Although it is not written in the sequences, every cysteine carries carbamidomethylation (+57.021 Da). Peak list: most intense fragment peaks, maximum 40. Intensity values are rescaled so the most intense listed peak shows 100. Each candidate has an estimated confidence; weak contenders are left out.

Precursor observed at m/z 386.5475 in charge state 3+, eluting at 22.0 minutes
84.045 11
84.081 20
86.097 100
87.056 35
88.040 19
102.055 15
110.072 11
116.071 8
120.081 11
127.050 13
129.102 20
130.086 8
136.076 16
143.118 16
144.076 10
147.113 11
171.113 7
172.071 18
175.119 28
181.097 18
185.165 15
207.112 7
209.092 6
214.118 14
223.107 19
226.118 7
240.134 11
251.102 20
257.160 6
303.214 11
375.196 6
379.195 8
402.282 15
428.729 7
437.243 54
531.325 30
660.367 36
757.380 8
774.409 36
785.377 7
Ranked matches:
1. NGLVNEEVKR: 99%
Mods: none; Elemental formula: C48H84N16O17; Monoisotopic mass: 1156.6200 Da; Error: +0.5 ppm; Explained intensity: 68%; Bond coverage: 8 of 9; Source protein: Dolichyl-diphosphooligosaccharide--protein glycosyltransferase subunit 1 (RPN1, A0A671VF76); Residues: 29-38; Termini: one end was not made by the enzyme
Explained peaks:
86.097: immonium L/I
437.243: y7^2
774.409: y6
660.367: y5
87.056: a1
531.325: y4
175.119: y1
84.081: immonium K-NH3
172.071: b2
143.118: GL-CO internal
402.282: y3
102.055: immonium E
214.118: VN internal
84.045: immonium E-H2O
303.214: y2
144.076: a2
379.195: y6-NH3^2
757.380: y6-NH3
171.113: GL internal
428.729: y7-NH3^2
257.160: a3

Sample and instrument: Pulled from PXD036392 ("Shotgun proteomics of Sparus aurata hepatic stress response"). The origin of the sample is Sparus aurata. The sample: material: liver; trial: net handling; time: 45 days. Peptides were generated by digestion with trypsin. Mass spectrometer used: Q Exactive.